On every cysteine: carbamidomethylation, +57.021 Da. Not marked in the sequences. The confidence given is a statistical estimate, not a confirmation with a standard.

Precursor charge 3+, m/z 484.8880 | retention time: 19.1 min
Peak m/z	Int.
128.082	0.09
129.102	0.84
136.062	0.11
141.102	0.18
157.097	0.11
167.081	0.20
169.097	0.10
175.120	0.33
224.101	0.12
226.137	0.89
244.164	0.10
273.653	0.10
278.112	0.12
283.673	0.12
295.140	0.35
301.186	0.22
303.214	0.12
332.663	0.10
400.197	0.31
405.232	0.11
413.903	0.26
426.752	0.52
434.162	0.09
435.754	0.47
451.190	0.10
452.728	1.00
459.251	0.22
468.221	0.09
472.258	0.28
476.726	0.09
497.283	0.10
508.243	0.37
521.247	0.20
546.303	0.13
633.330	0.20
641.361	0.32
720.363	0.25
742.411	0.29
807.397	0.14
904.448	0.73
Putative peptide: VGS[+79.9663]PQPSSSGGEKR
Estimated confidence: 99%
Modified residues: phosphorylation on S3; Molecular formula: C55H94N19O25P; Monoisotopic mass: 1451.6406 Da; Precursor mass error: +1.1 ppm; Share of listed intensity explained: 41%; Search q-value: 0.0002; From protein: ATP-dependent DNA helicase Q4 (RECQL4, O94761); Species: Homo sapiens
Explained peaks:
y1 +R: 175.120
y2 +K: 303.214
y5 +GGE: 546.303
y5++: 273.653
y6 +S: 633.330
y7 +S: 720.363
y8 +S: 807.397
y9 +P: 904.448
y9++: 452.728
b2 +VG: 157.097
y10-NH3++: 508.243
a2: 129.102

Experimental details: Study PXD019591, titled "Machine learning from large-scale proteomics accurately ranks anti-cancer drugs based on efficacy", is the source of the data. Sample from Homo sapiens. Conditions of this sample: material: cancer cell line. Enzyme used for proteolysis: trypsin. The mass spectrometer used for acquisition was Q Exactive Plus.